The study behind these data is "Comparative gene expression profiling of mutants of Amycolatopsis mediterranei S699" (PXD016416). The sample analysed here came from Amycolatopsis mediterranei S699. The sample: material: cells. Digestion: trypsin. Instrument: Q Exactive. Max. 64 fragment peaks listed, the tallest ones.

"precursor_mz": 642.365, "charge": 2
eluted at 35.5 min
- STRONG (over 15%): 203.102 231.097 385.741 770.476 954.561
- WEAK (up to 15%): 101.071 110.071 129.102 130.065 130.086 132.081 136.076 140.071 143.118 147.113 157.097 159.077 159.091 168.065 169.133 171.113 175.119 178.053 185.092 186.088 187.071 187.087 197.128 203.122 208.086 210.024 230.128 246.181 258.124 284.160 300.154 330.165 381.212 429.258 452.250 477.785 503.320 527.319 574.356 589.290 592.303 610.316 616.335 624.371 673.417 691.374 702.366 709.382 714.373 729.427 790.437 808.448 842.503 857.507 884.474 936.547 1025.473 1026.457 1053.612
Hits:
1. TEVPSPVAGTVVK (prob. 99%)
Molecular formula: C57H98N14O19
Theoretical neutral mass: 1282.7133 Da
Bonds covered: 8 of 12
Order not shown by the fragments: T1-E2, P6-V7, G9-V11
Peaks accounted for: y1-H2O+ at 129.102, y1-NH3+ at 130.086, internal VA-CO at 143.118, y1+ at 147.113, internal PS-CO at 157.097, internal GT at 159.077, internal VP-CO at 169.133, internal VA at 171.113, internal PS at 185.092, internal VP at 197.128, a2+ at 203.102, b2+ at 231.097, y2+ at 246.181, internal VPS at 284.160, b3+ at 330.165, internal VPSP at 381.212, y8++ at 385.741, y9++ at 429.258, internal PSPVA at 452.250, y10++ at 477.785, y5+ at 503.320, y11++ at 527.319, y6+ at 574.356, y8+ at 770.476, y9+ at 857.507, y10-H2O+ at 936.547, y10+ at 954.561